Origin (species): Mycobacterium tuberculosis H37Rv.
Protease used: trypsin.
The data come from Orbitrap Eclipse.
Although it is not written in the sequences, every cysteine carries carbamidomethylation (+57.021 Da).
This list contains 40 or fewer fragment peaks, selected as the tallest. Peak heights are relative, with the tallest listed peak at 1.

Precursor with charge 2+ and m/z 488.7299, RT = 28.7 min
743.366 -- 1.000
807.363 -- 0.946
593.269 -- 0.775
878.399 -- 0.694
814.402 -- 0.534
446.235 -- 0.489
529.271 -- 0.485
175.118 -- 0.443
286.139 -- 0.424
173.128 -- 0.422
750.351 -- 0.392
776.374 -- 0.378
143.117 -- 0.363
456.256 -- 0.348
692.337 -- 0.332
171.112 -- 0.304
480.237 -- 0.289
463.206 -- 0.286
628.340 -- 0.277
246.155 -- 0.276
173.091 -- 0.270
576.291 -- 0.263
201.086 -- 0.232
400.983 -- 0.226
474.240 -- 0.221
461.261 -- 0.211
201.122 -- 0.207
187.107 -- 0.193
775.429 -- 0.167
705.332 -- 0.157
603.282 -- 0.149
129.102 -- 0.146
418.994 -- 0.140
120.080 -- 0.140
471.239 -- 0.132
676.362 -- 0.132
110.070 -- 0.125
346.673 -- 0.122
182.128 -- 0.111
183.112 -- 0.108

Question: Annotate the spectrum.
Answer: 175.118 (y1 +R), 463.206 (y4 +ACG), 576.291 (y5 +I), 705.332 (y6 +E), 776.374 (y7 +A), 201.086 (b2 +AE), 173.091 (a2)

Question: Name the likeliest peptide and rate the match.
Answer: AEAEIACGR - 99%

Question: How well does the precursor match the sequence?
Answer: Theory gives m/z 488.7295; the error is then +0.9 ppm.